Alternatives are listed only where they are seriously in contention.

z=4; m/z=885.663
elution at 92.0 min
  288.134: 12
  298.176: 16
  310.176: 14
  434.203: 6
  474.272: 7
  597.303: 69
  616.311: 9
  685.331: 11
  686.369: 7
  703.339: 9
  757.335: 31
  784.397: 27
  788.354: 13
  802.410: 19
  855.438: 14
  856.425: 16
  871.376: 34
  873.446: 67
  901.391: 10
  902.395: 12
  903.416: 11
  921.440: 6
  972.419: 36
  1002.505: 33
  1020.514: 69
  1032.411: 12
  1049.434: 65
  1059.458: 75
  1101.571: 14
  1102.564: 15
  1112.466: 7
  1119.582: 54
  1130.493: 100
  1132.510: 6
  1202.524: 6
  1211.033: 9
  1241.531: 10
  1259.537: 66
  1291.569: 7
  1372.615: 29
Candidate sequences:
1. VGYNPATVAFVPISGFNGDNM[Oxidation]LEASTNC[Carbamidomethyl]PW[Trp->Kynurenin]YK: 0.40
Fragment matches: 1130.493 (y9) | 1059.458 (y8) | 597.303 (y4) | 1020.514 (b10) | 873.446 (b9) | 1259.537 (y10) | 1119.582 (b11) | 972.419 (y7) | 871.376 (y6) | 1002.505 (b10-H2O) | 757.335 (y5) | 1372.615 (y11) | 784.397 (b8-H2O) | 802.410 (b8) | 298.176 (PIS internal) | 856.425 (b9-NH3) | 1102.564 (b11-NH3) | 855.438 (b9-H2O) | 310.176 (y2) | 1101.571 (b11-H2O) | 288.134 (PW[Trp->Kynurenin] internal) | 685.331 (b7-H2O) | 1241.531 (y10-H2O) | 703.339 (b7) | 616.311 (PISGFN internal) | 1211.033 (y21++) | 434.203 (b4) | 1202.524 (y21-NH3++)

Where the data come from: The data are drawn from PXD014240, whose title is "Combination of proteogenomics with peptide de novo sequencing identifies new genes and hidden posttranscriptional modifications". Material from Sordaria macrospora was analysed. Sample conditions: strain: R19027 (wild type); genotype: wild type; genome: PRJNA391581; material: mycelium; time: 7 days; medium: BMM liquid medium; method: trypsin digestion, pH 8. The peptides result from digestion with trypsin.